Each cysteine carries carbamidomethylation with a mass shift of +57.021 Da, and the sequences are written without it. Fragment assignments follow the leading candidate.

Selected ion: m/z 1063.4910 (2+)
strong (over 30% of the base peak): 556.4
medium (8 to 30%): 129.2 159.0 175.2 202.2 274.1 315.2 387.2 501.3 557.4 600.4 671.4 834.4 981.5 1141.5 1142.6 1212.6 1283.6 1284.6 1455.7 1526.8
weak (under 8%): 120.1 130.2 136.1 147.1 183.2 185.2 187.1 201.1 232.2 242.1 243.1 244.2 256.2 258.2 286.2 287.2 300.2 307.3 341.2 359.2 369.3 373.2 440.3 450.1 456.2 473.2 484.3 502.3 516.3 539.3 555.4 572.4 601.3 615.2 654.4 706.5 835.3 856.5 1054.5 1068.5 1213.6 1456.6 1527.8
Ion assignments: y1 +R 175.2, y2 +G 232.2, y5 +PNL 556.4, y7 +YD 834.4, y8 +F 981.5, y9 +C 1141.5, y10 +A 1212.6, y11 +A 1283.6, y14 +AGD 1526.8, b2 +SN 202.2, b3 +I 315.2, b4 +W 501.3, b5 +V 600.4, y5-NH3 539.3, b2-NH3 185.2, b4-NH3 484.3, a3 287.2, a4 473.2, a5 572.4, y6 or b6 671.4, y13 or b13 1455.7, prec-H2O^2 1054.5, immonium F 120.1, immonium Y 136.1, immonium W 159.0, b4 13C 502.3, y5 13C 557.4, y9 13C 1142.6, y10 13C 1213.6, y11 13C 1284.6, y14 13C 1527.8
First choice: SNIWVAGDAACFYDPNLGR (0.99)
Modified residues: only the fixed ones; Chemical formula: C94H136N26O29S; Calculated monoisotopic mass: 2124.9687 Da; Error: -0.6 ppm; Bond coverage: 12 of 18; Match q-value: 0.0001; Species: Exaiptasia diaphana; Measured neutral mass: 2124.967 Da

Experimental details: In terms of species, the sample is from Exaiptasia diaphana. Sample details: material: host tissue fraction (symbionts removed). Cleaved with trypsin. Run on Orbitrap Fusion Lumos, fragmented with HCD. Fragments were measured at unit resolution, so match them within 0.5 m/z.